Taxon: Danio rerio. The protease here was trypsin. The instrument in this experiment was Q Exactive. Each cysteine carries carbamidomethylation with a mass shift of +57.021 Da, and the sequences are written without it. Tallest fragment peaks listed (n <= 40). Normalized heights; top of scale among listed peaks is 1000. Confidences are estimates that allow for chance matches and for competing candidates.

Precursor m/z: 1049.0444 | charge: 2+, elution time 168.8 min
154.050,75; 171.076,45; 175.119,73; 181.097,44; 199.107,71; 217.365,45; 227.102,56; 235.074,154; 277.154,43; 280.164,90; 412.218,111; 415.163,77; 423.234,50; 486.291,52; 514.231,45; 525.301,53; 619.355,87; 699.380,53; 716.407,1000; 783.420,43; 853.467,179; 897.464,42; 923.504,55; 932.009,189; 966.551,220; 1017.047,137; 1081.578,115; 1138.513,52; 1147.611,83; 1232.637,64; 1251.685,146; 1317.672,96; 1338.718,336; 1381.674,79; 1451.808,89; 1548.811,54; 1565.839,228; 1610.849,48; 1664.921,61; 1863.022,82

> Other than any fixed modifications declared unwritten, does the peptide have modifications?
Yes, oxidation on M2.

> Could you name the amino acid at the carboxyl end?
Arginine, R.

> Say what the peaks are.
y1 +R (175.119), y3 +TF (423.234), y5 +PV (619.355), y6 +P (716.407), y7 +H (853.467), y8 +L (966.551), y9 +D (1081.578), y11 +GL (1251.685), y12 +S (1338.718), y13 +L (1451.808), y14 +N (1565.839), y14^2 (783.420), y15 +V (1664.921), y17 +PT (1863.022), y17^2 (932.009), b2 +SM[+15.9949] (235.074), b13 (1381.674), y6-17 (699.380), y14-17 (1548.811), y17-17^2 (923.504), b2-64 (171.076), b4-18 (415.163), b5-18 (514.231), b13-64 (1317.672), b16-64 (1610.849), precursor-64^2 (1017.047), int(PT-18) (181.097), int(PT) (199.107), int(PTVN) (412.218), int(PTVNL) (525.301)

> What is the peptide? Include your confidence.
SM[+15.9949]PTVNLSGLDLHPPVTFR
Probability: 0.99